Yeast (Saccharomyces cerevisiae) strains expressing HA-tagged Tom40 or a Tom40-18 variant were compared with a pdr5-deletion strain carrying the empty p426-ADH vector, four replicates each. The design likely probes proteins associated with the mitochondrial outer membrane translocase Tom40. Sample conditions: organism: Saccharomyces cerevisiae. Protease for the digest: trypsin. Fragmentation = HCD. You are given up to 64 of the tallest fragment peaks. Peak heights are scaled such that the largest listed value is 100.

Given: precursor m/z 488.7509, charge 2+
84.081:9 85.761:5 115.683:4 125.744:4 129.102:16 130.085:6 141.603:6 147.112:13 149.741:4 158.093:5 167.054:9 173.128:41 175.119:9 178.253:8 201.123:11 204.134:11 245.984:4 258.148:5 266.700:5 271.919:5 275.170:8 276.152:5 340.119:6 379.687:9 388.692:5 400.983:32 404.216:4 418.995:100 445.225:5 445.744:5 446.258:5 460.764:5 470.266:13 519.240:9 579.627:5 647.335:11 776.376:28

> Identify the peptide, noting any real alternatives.
SLEKDEAGK
Estimated probability: 0.99

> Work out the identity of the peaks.
y1 (147.112) | y2 (204.134) | y3 (275.170) | y4 (404.216) | y5 (519.240) | y6 (647.335) | y7 (776.376) | y7++ (388.692) | b2 (201.123) | y1-H2O (129.102) | y1-NH3 (130.085) | y7-H2O++ (379.687) | a2 (173.128) | Imm-K-NH3 (84.081)

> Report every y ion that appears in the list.
y1, y2, y3, y4, y5, y6 and y7.